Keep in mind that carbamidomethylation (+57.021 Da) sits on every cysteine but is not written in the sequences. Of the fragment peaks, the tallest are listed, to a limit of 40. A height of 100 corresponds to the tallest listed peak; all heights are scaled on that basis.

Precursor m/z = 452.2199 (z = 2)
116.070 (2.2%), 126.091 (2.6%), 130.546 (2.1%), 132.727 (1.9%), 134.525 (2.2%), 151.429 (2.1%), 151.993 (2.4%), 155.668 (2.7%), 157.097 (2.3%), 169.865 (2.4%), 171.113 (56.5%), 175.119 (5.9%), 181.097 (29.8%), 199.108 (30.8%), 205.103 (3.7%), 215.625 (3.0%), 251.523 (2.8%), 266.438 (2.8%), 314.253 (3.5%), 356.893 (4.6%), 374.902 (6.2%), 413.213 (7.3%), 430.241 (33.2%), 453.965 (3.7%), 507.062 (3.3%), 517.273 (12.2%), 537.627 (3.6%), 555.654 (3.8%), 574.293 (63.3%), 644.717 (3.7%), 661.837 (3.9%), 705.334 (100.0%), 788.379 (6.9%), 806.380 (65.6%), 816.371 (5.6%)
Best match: PTMGSPGTR (high, 99%)
Formula: C36H62N12O13S
Monoisotopic mass: 902.4280 Da
Matched intensity: 85%
Protein match: Protein Wnt-10b (WNT10B, O00744)
Species: Homo sapiens
Order not shown by the fragments: P6-T8
Fragment annotation: 175.119 = y1, 430.241 = y4, 215.625 = y4++, 517.273 = y5, 574.293 = y6, 705.334 = y7, 806.380 = y8, 199.108 = b2, 413.213 = y4-NH3, 788.379 = y8-H2O, 181.097 = b2-H2O, 171.113 = a2

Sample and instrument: Derived from Homo sapiens. The method of fragmentation was HCD.